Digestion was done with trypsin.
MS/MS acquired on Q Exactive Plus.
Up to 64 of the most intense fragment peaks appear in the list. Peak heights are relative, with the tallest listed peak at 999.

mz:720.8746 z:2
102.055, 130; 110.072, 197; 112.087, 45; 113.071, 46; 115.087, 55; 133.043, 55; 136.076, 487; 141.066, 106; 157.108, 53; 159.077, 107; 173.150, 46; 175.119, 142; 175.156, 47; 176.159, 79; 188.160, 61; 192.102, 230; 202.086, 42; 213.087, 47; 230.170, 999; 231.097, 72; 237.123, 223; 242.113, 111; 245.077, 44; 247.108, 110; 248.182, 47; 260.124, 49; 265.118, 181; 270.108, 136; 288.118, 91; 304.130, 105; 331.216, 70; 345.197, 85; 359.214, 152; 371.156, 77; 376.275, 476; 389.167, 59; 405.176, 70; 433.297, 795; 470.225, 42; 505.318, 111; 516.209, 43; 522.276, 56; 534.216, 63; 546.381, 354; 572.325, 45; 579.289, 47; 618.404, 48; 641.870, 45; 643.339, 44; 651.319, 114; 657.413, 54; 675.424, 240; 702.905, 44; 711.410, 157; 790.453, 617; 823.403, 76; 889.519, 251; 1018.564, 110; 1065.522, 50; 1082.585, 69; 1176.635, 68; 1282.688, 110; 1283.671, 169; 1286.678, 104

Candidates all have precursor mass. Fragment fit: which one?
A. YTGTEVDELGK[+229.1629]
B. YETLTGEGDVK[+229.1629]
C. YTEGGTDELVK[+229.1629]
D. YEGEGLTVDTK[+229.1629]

Option A, YTGTEVDELGK[+229.1629]. Matches (b and y ions) = 9 for A, 1 for B, 3 for C and 1 for D.

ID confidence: 99%
Ion assignments: 376.275 [y1], 433.297 [y2], 546.381 [y3], 675.424 [y4], 790.453 [y5], 889.519 [y6], 1018.564 [y7], 1176.635 [y9], 265.118 [b2], 657.413 [y4-H2O], 247.108 [b2-H2O], 304.130 [b3-H2O], 405.176 [b4-H2O], 534.216 [b5-H2O], 237.123 [a2], 141.066 [TG-H2O internal], 159.077 [TG internal], 213.087 [TE-H2O internal], 231.097 [TE internal], 242.113 [TGT-H2O internal], 245.077 [DE internal], 260.124 [TGT internal], 270.108 [GTE-H2O internal], 288.118 [GTE internal], 389.167 [TGTE internal], 102.055 [E immonium], 136.076 [Y immonium], 230.170 [tag ion]